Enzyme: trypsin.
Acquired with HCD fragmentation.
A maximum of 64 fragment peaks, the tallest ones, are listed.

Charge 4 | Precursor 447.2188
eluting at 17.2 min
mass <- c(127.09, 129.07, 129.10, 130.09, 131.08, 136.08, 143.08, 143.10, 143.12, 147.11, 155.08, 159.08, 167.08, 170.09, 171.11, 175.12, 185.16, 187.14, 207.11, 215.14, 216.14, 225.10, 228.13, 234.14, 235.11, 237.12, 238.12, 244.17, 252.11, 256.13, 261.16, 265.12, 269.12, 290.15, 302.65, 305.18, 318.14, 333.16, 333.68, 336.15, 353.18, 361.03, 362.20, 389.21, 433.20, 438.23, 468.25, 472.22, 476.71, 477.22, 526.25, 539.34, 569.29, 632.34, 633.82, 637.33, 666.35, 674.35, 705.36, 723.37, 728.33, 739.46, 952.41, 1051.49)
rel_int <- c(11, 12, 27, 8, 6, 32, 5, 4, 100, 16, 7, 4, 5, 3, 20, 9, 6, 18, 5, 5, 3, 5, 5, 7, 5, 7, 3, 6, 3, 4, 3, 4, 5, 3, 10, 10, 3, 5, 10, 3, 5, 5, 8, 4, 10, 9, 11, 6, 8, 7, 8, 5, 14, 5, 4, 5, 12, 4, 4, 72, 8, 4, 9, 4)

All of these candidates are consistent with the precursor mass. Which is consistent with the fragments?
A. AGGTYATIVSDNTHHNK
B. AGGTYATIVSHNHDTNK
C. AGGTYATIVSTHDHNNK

Best fit: B

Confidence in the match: very high, 99%
Annotated peaks: immonium Y 136.08, y_1-H2O 129.10, y_1 147.11, b_2 129.07, y_7²⁺ 433.20, y_8 952.41, y_8²⁺ 476.71, y_1-NH3 130.09, y_9²⁺ 526.25, y_3 362.20, y_6 728.33, y_4 477.22, y_2²⁺ 131.08, b_4-H2O 269.12, y_9 1051.49, y_8³⁺ 318.14, int(TYA) 336.15, y_2 261.16
Probably co-isolated: GIGPTYASK [z=2] - b_2 171.11, b_3 228.13, y_2 234.14, y_3 305.18, y_5 569.29, y_6 666.35, y_7 723.37